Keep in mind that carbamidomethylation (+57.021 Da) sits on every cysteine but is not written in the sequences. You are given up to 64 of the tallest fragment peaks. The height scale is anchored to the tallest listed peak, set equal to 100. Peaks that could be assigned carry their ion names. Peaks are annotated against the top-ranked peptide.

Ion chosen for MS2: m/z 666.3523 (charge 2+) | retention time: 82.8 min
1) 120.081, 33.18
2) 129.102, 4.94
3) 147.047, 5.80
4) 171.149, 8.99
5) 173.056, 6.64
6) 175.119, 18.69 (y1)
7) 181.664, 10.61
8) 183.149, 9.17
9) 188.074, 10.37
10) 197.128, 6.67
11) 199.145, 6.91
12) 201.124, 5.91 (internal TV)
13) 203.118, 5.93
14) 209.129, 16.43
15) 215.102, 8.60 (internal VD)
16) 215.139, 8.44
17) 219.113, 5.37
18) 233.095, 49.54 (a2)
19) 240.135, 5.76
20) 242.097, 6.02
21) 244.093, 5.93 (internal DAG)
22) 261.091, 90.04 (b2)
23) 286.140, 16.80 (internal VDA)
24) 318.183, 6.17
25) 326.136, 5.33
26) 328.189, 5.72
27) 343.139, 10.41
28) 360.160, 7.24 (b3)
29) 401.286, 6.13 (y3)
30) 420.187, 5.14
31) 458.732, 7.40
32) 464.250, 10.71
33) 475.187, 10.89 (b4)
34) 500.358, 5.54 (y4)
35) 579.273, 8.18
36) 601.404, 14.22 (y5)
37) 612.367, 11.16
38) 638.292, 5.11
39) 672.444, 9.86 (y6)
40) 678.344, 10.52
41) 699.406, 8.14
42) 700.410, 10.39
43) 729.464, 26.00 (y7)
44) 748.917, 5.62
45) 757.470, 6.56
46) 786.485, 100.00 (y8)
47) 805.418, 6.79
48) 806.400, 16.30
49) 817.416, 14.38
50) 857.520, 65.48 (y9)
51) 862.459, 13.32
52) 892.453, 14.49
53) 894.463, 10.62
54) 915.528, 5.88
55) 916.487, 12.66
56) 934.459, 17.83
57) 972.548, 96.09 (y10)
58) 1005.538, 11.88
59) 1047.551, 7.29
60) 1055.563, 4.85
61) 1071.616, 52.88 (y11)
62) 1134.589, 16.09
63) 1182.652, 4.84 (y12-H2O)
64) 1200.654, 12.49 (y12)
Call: MEVDAGGATVLLR
Probability correct: 99%
Elemental formula: C56H98N16O19S | Matched intensity: 59% | Backbone bonds with an ion: 11 of 12 | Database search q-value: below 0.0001 | Protein match: Sensor histidine kinase PdtaS (pdtaS, P9WGL5) | Taxon: Mycobacterium tuberculosis | Neutral mass: 1330.690 Da

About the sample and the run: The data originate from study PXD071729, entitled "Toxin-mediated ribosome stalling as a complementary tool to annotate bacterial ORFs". The analysed material came from Mycobacterium tuberculosis H37Rv. Protease for the digest: trypsin. MS used: Orbitrap Eclipse.